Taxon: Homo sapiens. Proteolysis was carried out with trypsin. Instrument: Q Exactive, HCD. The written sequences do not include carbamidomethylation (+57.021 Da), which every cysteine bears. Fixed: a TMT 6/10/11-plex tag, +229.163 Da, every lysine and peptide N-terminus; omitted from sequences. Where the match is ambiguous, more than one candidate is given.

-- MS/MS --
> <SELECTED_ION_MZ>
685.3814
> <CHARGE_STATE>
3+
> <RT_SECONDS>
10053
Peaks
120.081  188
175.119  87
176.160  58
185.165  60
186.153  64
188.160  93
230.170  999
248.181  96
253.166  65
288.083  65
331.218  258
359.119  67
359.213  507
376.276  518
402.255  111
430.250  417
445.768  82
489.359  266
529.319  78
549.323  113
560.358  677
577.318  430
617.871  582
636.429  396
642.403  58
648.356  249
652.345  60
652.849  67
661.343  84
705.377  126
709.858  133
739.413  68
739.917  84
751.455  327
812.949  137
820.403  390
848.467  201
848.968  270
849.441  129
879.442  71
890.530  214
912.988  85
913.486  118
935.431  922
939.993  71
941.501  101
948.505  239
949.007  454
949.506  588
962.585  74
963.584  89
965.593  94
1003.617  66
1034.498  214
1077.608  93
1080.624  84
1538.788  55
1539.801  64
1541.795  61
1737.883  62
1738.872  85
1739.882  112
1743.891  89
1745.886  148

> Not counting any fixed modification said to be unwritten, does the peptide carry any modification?
No modification to report.

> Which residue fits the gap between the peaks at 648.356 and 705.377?
Observed 57.021, residue mass 57.021, matched to glycine (G).

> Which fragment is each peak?
376.276 = y1; 489.359 = y2; 636.429 = y3; 751.455 = y4; 560.358 = y7^2+; 617.871 = y8^2+; 739.413 = y11^2+; 812.949 = y12^2+; 848.467 = y13^2+; 359.213 = b1; 430.250 = b2; 577.318 = b3; 648.356 = b4; 705.377 = b5; 820.403 = b6; 935.431 = b7; 1034.498 = b8; 652.345 = b10^2+; 709.858 = b11^2+; 890.530 = y5-NH3; 445.768 = y5-NH3^2+; 1003.617 = y6-NH3; 331.218 = a1; 402.255 = a2; 549.323 = a3; 288.083 = GDD internal; 359.119 = AGDD internal; 120.081 = imm. F; 230.170 = tag ion; 652.849 = b10^2+ 13C; 739.917 = y11^2+ 13C; 848.968 = y13^2+ 13C

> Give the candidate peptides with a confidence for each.
EAFAGDDVIRDFLK, secure

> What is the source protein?
U3 small nucleolar RNA-associated protein 14 homolog A (UTP14A, Q9BVJ6), residues 597 to 610; it is shared, with other genes numbering 1.

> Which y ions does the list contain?
y1, y2, y3, y4, y7, y8, y11, y12 and y13.

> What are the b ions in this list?
b1, b2, b3, b4, b5, b6, b7, b8, b10 and b11.